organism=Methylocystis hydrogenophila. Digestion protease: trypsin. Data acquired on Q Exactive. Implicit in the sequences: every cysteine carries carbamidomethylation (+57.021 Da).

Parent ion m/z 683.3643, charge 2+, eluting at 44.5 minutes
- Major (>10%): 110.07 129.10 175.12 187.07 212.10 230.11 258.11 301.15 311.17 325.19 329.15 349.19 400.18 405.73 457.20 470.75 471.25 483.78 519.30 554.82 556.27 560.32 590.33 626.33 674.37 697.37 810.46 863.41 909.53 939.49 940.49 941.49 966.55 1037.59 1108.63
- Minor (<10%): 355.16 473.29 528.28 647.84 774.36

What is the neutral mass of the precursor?
Using (m/z − 1.00728) × 2, the mass is 1364.714 Da.

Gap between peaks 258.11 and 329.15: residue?
Between the peaks lies a gap of 71.04, matching alanine (A), for which the residue mass is 71.04.

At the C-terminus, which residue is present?
Arginine (R).

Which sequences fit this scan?
ADAAAGVLHSANLR, probability 99%

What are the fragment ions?
y7 810.46, y9 966.55, y6 697.37, b3 258.11, y10 1037.59, b4 329.15, y5 560.32, y12++ 590.33, y10++ 519.30, y9++ 483.78, y11++ 554.82, y8 909.53, b6 457.20, b2 187.07, y1 175.12, b7 556.27, y7++ 405.73, a4 301.15, y11 1108.63, a3 230.11, b5 400.18, Imm-H 110.07, precursor-H2O++ 674.37, y13++ 647.84, a7 528.28, y4 473.29

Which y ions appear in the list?
y1, y4, y5, y6, y7, y8, y9, y10, y11, y12 and y13.

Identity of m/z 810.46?
The ion y7 gives the peak at m/z 810.46; it corresponds to the last 7 residues (LHSANLR), charge 1+.

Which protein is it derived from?
Methyltransferase domain-containing protein (F7D13_12940, A0ABX6EJA5, Methylocystis rosea), residues 440 to 453 (other genes whose proteins hold it: 1).

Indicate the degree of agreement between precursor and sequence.
From the calculated m/z, 683.3653, an error of -1.5 ppm follows.